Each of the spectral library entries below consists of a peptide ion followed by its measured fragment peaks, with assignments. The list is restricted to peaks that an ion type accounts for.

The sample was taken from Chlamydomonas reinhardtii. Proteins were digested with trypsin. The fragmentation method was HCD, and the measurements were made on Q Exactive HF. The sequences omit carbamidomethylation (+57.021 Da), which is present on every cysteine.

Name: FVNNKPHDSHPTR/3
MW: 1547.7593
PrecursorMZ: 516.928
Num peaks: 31
110.072 63 imm. H
112.088 20 imm. R-NH3
120.081 999 imm. F
158.092 33 y1-NH3
175.119 336 y1
214.119 23 internal VN
219.149 496 a2
225.098 29 internal SH
229.093 67 internal NN
235.119 45 internal PH
247.144 89 b2
253.093 21 internal HD
299.160 43 y5^2+
322.149 28 internal SHP
373.219 242 y3
425.201 98 y7^2+
434.878 22 y11^3+
467.904 31 y12^3+
473.728 152 y8^2+
510.279 38 y4
537.776 35 y9^2+
538.276 35 y9^2+ isotope
594.798 31 y10^2+
597.310 145 y5
643.303 85 y11-NH3^2+
651.817 127 y11^2+
701.353 32 y12^2+
712.336 63 y6
849.394 45 y7
929.426 24 y8-NH3
946.449 335 y8
Reliability: secure

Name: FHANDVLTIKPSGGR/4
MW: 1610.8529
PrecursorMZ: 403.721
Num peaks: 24
110.072 185 imm. H
120.081 695 imm. F
158.093 67 y1-NH3
175.119 269 y1
187.144 413 internal LT-CO
197.129 85 internal LT-H2O
209.103 62 internal HA
215.138 121 internal LT
237.126 57 y5^2+
242.185 73 internal IK
257.139 75 a2
285.135 454 b2
301.174 252 y6^2+
356.171 110 b3
376.192 61 y4
408.241 184 y8^2+
438.172 87 internal HAND
455.779 40 y9-H2O^2+
464.782 108 y9^2+
473.246 999 y5
585.240 421 b5
601.341 233 y6
684.309 86 b6
714.423 84 y7
Reliability: secure

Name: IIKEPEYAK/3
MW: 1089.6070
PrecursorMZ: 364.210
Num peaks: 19
102.055 31 imm. E
129.102 999 y1-H2O
130.086 126 y1-NH3
136.076 98 imm. Y
147.113 210 y1
199.181 310 a2
218.150 99 y2
227.176 40 b2
353.219 23 internal IKE-H2O
371.230 58 internal IKE
381.213 145 y3
390.165 69 internal PEY
424.214 39 y7-NH3^2+
432.726 92 y7^2+
461.203 47 internal PEYA
510.258 28 y4
607.308 296 y5
718.341 127 y6-H2O
736.351 124 y6
Reliability: secure